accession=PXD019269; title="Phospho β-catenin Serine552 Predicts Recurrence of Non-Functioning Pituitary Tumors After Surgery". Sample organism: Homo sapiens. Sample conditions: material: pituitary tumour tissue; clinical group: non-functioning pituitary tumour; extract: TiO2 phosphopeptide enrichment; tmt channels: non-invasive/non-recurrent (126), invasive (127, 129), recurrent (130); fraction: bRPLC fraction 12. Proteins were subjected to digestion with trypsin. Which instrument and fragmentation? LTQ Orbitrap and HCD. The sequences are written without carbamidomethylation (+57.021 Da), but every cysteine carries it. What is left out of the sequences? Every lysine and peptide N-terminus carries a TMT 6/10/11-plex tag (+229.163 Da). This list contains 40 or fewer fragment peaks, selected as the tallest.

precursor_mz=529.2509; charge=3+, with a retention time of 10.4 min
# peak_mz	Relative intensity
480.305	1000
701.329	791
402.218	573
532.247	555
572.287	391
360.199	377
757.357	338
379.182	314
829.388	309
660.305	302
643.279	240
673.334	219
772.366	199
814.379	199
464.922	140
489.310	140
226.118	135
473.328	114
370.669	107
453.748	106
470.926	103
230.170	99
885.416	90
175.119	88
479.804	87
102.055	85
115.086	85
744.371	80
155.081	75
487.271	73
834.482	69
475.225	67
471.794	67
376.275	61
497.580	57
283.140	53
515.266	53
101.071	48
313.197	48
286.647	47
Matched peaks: 175.119 (y1 +R), 360.199 (y3 +QG), 475.225 (y4 +D), 532.247 (y5 +G), 660.305 (y6 +Q), 757.357 (y7 +P), 379.182 (y7++), 814.379 (y8 +G), 885.416 (y9 +A), 402.218 (b2 +GD), 515.266 (b3 +P[+15.9949]), 572.287 (b4 +G), 701.329 (b5 +E), 772.366 (b6 +A), 829.388 (b7 +G), 643.279 (y6-NH3), 370.669 (y7-NH3++), 487.271 (a3), 673.334 (a5), 744.371 (a6), 155.081 (GP internal), 226.118 (PQ internal), 283.140 (GPQ internal), 101.071 (imm Q), 102.055 (imm E), 230.170 (cleaved tag)
Peptide call: GDP[+15.9949]GEAGPQGDQGR (probable)
Mods: oxidation on P3; Molecular formula: C60[13C]4H101N20[15N]O26; Calculated mass: 1584.7331 Da; Error: -1.4 ppm; Share of listed intensity explained: 73%; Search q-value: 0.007; Protein: Collagen alpha-1(VI) chain (COL6A1, P12109); Residues: 443-456; Protein's organism: Homo sapiens; Precursor neutral mass: 1584.731 Da; Order not shown by the fragments: G1-D2, Q12-G13